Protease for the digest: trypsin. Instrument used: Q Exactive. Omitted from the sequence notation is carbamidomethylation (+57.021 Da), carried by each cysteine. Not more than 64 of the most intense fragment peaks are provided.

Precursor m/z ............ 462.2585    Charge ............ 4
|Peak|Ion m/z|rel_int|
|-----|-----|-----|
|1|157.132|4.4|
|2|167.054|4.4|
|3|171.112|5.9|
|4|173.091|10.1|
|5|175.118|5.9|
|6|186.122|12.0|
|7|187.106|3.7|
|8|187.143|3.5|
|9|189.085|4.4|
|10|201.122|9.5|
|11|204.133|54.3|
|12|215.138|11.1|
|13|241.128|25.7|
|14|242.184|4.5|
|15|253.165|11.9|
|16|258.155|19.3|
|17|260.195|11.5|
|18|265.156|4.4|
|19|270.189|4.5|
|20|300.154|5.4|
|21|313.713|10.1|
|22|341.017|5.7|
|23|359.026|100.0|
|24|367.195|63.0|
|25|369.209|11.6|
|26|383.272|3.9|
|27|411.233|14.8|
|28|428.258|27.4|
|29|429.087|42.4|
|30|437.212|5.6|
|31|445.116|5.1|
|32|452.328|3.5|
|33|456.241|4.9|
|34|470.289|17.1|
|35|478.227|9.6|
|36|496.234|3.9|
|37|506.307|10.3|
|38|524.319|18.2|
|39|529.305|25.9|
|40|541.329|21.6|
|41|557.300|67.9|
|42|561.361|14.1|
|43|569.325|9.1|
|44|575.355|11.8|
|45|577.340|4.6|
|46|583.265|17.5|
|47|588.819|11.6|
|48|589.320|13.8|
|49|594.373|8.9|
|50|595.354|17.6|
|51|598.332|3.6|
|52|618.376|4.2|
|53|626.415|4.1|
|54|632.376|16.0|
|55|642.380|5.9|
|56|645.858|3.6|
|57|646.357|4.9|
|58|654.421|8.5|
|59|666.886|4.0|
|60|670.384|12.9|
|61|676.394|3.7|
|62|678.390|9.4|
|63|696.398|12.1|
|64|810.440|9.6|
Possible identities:
1) TRLGELLRPLNSEYGK	99%
Molecular formula: C81H136N24O25 | Monoisotopic mass: 1845.0108 Da | Mass error: -3.2 ppm | Matched intensity: 50% | Cleavages seen: 11 of 15 | Measured neutral mass: 1845.005 Da | Order taken from the database: T1-R2, L7-R8, P9-L10, G15-K16
Fragment annotation:
171.112  int(LG)
186.122  b3^2
187.106  y2-NH3
204.133  y2
241.128  b2-NH3
258.155  b2
270.189  int(RL)
300.154  int(LGE)
367.195  y3
383.272  int(LLR)
411.233  b4-NH3
428.258  b4
470.289  b8^2
478.227  y4-H2O
496.234  y4
529.305  a5
557.300  b5
575.355  b10^2
583.265  y5
588.819  y10^2
589.320  y10^2 M+1
632.376  b11^2
666.886  b12-H2O^2
670.384  b6